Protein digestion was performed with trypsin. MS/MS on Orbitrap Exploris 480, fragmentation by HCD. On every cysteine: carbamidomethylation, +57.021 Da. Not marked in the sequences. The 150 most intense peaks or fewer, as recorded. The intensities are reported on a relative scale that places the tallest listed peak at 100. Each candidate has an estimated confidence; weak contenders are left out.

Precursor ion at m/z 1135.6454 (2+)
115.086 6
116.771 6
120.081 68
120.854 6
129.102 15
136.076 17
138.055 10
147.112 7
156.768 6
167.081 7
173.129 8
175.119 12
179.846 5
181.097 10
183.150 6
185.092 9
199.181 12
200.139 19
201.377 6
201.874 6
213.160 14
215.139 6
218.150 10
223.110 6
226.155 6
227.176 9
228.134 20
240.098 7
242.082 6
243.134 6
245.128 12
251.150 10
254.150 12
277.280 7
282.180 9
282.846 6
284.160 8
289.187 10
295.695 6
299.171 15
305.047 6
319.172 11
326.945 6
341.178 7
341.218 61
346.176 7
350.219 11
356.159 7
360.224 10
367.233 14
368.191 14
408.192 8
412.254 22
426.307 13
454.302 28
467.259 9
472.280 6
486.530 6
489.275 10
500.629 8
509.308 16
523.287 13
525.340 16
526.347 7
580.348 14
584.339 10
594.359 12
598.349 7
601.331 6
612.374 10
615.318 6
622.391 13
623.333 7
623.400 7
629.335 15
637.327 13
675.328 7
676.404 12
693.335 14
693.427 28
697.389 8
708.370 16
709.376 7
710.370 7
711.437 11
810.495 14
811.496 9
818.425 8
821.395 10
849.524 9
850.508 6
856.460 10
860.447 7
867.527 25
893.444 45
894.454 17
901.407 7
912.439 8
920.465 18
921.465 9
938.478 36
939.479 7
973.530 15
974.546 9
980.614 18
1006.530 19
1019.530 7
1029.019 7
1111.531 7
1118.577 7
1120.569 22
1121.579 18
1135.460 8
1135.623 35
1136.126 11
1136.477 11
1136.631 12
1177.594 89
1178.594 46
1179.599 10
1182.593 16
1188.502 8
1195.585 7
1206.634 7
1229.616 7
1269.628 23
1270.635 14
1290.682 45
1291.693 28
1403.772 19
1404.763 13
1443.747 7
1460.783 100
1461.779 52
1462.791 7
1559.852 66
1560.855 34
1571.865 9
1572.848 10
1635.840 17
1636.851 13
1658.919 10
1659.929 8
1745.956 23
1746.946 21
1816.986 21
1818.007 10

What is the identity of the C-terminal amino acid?
Lysine, symbol K.

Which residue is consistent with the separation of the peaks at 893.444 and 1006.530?
The gap amounts to 113.086; the matching residue is leucine or isoleucine (L/I) at residue mass 113.084.

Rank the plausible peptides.
IINIASVVGLIGNIGQANYAAAK
How sure: 0.99

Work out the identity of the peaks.
m/z 129.102: y(1)-H2O
m/z 136.076: imm. Y
m/z 147.112: y(1)
m/z 199.181: a(2)
m/z 200.139: y(2)-H2O
m/z 218.150: y(2)
m/z 227.176: b(2)
m/z 228.134: int. IN
m/z 289.187: y(3)
m/z 299.171: int. NIA
m/z 341.218: b(3)
m/z 360.224: y(4)
m/z 412.254: int. INIA
m/z 426.307: a(4)
m/z 454.302: b(4)
m/z 523.287: y(5)
m/z 525.340: b(5)
m/z 526.347: b(5) M+1
m/z 594.359: b(6)-H2O
m/z 612.374: b(6)
m/z 637.327: y(6)
m/z 693.427: b(7)-H2O
m/z 708.370: y(7)
m/z 709.376: y(7) M+1
m/z 711.437: b(7)
m/z 849.524: b(9)-H2O
m/z 850.508: b(9)-NH3
m/z 867.527: b(9)
m/z 893.444: y(9)
m/z 894.454: y(9) M+1
m/z 980.614: b(10)
m/z 1006.530: y(10)
m/z 1120.569: y(11)
m/z 1121.579: y(11) M+1
m/z 1177.594: y(12)
m/z 1178.594: y(12) M+1
m/z 1179.599: y(12) M+2
m/z 1290.682: y(13)
m/z 1291.693: y(13) M+1
m/z 1403.772: y(14)
m/z 1443.747: y(15)-NH3
m/z 1460.783: y(15)
m/z 1461.779: y(15) M+1
m/z 1462.791: y(15) M+2
m/z 1559.852: y(16)
m/z 1560.855: y(16) M+1
m/z 1658.919: y(17)
m/z 1659.929: y(17) M+1
m/z 1745.956: y(18)
m/z 1746.946: y(18) M+1
m/z 1816.986: y(19)

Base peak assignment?
The signal at m/z 1460.783 corresponds to y(15), namely the last 15 residues (GLIGNIGQANYAAAK), charge 1+.

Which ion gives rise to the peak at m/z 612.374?
The identity of the m/z 612.374 peak is b(6): the first 6 residues (IINIAS), charge 1+.